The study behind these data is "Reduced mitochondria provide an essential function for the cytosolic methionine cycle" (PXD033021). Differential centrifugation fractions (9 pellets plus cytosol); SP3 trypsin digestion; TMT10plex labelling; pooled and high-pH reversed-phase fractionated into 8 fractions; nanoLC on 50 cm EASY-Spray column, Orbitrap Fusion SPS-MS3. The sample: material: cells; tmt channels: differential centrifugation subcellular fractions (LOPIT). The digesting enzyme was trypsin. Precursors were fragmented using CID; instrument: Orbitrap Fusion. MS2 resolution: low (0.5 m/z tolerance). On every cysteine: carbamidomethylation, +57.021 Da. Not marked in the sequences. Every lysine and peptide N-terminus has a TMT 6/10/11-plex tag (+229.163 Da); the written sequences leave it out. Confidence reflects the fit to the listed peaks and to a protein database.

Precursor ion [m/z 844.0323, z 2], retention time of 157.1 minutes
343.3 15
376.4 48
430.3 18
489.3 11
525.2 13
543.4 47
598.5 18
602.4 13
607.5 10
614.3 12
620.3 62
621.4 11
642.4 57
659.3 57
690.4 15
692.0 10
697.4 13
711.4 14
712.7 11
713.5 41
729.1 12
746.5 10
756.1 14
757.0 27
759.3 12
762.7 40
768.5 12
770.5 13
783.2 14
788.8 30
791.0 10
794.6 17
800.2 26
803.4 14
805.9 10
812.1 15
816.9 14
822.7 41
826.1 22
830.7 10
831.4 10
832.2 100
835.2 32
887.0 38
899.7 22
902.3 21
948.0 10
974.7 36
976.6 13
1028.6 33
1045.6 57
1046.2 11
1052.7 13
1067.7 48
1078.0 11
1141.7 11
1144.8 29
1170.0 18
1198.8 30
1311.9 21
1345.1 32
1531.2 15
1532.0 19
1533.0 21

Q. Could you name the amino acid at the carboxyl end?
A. Lysine (K)

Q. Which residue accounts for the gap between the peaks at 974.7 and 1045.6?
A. Peak-to-peak difference 70.9; matches alanine (A), residue mass 71.0.

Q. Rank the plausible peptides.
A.
1. LSLVAWEGLLK 99%

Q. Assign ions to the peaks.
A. b1 = 343.3 | y1 = 376.4 | b2 = 430.3 | y2 = 489.3 | b3 = 543.4 | y3 = 602.4 | b4 = 642.4 | y4 = 659.3 | b5 = 713.5 | y5-H2O = 770.5 | y5 = 788.8 | precursor-H2O++ = 835.2 | b6 = 899.7 | y6 = 974.7 | b7 = 1028.6 | y7 = 1045.6 | b8-H2O = 1067.7 | y8 = 1144.8 | b9 = 1198.8 | b10 = 1311.9 | y10 = 1345.1

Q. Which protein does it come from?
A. Rap/ran GTPase-activating protein (PAPYR_4321, A0ABQ8UMA1), residues 158 to 168.

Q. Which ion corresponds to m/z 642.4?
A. The peak at m/z 642.4 comes from b4, that is, the first 4 residues (LSLV), charge 1+.

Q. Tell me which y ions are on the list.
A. y1, y2, y3, y4, y5, y6, y7, y8 and y10.